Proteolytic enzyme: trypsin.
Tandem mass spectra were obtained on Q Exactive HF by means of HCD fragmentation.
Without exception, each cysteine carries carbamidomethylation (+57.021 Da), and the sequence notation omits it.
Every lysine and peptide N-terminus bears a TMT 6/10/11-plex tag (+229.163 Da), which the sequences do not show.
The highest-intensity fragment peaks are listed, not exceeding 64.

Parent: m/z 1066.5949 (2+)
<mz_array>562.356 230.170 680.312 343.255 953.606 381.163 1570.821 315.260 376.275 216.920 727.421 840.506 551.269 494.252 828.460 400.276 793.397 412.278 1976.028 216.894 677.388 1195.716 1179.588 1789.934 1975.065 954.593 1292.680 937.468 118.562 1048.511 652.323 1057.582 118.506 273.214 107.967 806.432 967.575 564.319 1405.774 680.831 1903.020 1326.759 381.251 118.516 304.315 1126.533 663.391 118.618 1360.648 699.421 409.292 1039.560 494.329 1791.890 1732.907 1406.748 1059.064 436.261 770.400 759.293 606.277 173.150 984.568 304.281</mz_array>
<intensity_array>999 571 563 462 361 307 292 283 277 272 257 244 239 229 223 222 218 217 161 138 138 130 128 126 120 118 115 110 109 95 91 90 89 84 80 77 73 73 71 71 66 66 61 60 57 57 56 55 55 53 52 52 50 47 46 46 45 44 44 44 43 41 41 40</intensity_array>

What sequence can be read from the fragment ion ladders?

Neutral mass 2131.175 Da (precursor m/z 1066.5949, 2+).

For the y series, read from the C-terminus and start from water plus a proton (19.018):
y1 376.275: +357.257 = K(+229.16)
y2 562.356: +186.081 = W
y3 677.388: +115.032 = D
y4 806.432: +129.044 = E
y5 937.468: +131.036 = M
y7 1179.588: +242.120 = a gap that fits E + L/I, or N + Q (order open)
y8 1292.680: +113.092 = L/I
y9 1405.774: +113.094 = L/I
y ion 1732.907: +327.133 = a gap, not read here
y ion 1789.934: +57.027 = G
From the last y ion to the intact peptide (MH+): 342.25 = L/I with the terminal +229.16

The b ladder begins at 1.007 (a proton) and is read from the N-terminus:
b1 343.255: +342.248 = L/I with the terminal +229.16
b2 400.276: +57.021 = G
b ion 727.421: +327.145 = a gap, not read here
b ion 840.506: +113.085 = L/I
b ion 1195.716: +355.210 = a gap, not read here
b ion 1326.759: +131.043 = M
b ion 1570.821: +244.062 = a gap that fits D + E (order open)
What is left from the last b ion to MH+ less water: 543.35 = a gap that fits K(+229.16) + W (order open)

Result: LG<gap 327.145>LL<gap 242.120>MEDWK, incomplete where a mass is shown. Each L may be isoleucine.

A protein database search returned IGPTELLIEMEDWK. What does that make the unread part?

The gap of 327.145 is PTE, calculated 327.143.
The gap of 242.120 is IE, calculated 242.127.
The peptide's calculated mass is 2131.164 Da.

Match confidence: 99%
Interpreted peaks: 230.17 is intact tag, 315.26 is a1, 343.26 is b1, 376.28 is y1, 400.28 is b2, 562.36 is y2, 677.39 is y3, 699.42 is a5, 727.42 is b5, 806.43 is y4, 840.51 is b6, 937.47 is y5, 1057.58 is prec-H2O²⁺, 1179.59 is y7, 1195.72 is b9, 1292.68 is y8, 1326.76 is b10, 1405.77 is y9, 1570.82 is b12, 1732.91 is y12, 1789.93 is y13